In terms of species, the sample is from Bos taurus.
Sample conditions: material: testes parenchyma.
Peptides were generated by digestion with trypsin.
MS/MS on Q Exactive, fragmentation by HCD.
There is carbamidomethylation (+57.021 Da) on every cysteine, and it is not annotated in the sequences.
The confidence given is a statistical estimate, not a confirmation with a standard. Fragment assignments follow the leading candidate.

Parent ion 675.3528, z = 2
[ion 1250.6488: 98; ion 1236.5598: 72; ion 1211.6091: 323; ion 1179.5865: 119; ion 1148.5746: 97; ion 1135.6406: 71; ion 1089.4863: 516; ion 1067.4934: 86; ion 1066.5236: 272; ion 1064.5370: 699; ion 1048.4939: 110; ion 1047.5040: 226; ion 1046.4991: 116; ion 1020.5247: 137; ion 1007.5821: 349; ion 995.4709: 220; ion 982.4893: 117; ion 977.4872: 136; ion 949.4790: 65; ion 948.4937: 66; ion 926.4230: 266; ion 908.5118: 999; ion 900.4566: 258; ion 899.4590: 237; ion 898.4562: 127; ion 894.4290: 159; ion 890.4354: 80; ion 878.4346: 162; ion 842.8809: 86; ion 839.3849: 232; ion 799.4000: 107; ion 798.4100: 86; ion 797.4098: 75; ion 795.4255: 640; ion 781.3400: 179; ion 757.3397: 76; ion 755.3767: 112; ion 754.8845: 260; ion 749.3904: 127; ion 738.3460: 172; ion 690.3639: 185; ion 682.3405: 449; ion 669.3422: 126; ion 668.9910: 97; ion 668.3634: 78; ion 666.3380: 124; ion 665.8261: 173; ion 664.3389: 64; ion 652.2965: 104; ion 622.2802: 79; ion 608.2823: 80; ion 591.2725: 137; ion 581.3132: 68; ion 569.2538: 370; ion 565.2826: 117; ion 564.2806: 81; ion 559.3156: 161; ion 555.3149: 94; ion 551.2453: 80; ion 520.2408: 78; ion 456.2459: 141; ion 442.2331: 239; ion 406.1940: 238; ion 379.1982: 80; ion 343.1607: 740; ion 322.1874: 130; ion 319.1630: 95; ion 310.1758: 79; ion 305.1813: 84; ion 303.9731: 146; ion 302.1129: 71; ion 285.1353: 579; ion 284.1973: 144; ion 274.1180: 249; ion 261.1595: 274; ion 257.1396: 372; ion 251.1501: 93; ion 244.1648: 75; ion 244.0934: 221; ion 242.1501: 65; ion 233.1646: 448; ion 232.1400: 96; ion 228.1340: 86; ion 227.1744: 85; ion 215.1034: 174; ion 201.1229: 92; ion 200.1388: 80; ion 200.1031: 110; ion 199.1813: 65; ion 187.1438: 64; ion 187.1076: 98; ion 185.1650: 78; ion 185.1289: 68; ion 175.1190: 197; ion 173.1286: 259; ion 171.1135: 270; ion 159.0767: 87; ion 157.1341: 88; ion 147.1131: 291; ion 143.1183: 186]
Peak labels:
mz,ion
147.1131,y1 +K
305.1813,y3 +TG
551.2453,y5 +MD
652.2965,y6 +T
781.3400,y7 +E
894.4290,y8 +L
995.4709,y9 +T
1066.5236,y10 +A
1179.5865,y11 +L
171.1135,b2 +AV
284.1973,b3 +L
187.1076,y2-NH3
1048.4939,y10-H2O
143.1183,a2
666.3380,precursor-H2O^2
Best match: AVLATLETMDTGK [90%]
Modified residues: none | Formula: C57H100N14O21S | Precursor error: +0.2 ppm | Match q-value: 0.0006 | Source protein: Aldehyde dehydrogenase 1A1 (ALDH1A3, F1MHR3) | Position in protein: 112-124 | Species: Bos taurus | Measured neutral mass: 1348.691 Da | Order taken from the database: A1-V2, M9-D10, T11-G12